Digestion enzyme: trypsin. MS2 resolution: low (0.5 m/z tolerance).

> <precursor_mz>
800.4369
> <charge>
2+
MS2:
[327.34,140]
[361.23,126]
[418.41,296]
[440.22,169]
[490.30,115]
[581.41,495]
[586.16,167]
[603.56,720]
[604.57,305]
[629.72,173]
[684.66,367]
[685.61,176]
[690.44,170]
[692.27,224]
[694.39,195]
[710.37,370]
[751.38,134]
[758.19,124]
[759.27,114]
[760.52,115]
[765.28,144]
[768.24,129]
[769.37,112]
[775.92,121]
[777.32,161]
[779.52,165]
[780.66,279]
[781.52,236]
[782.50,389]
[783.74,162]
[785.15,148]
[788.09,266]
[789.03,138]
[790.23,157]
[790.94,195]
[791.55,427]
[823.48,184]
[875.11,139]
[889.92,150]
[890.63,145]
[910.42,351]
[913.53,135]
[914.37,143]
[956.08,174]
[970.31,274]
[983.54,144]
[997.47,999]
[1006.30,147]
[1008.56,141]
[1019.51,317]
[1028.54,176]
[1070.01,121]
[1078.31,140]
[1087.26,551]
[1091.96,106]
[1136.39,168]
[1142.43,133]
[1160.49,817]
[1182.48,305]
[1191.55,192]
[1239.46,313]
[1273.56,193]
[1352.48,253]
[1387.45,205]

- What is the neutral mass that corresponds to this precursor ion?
  1598.859 Da, obtained as 2 × (m/z − 1.00728).

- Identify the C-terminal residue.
  K = lysine.

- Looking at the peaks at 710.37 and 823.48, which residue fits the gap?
  A difference of 113.11 is observed; it matches leucine or isoleucine (L/I), residue mass 113.08.

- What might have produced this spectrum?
  VINLYSSLEYGLTK
Chance of being right: 99%

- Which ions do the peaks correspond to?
  361.23 is y3, 418.41 is y4, 581.41 is y5, 710.37 is y6, 823.48 is y7, 910.42 is y8, 997.47 is y9, 1160.49 is y10, 1273.56 is y11, 1387.45 is y12, 694.39 is y12++, 327.34 is b3, 440.22 is b4, 603.56 is b5, 690.44 is b6, 777.32 is b7, 890.63 is b8, 1019.51 is b9, 1182.48 is b10, 1239.46 is b11, 1352.48 is b12, 692.27 is y6-H2O, 1142.43 is y10-H2O, 586.16 is b5-NH3, 791.55 is prec-H2O++, 604.57 is b5 M+1

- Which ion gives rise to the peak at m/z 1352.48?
  m/z 1352.48 is b12: the first 12 residues (VINLYSSLEYGL), charge 1+.

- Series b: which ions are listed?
  b3, b4, b5, b6, b7, b8, b9, b10, b11 and b12.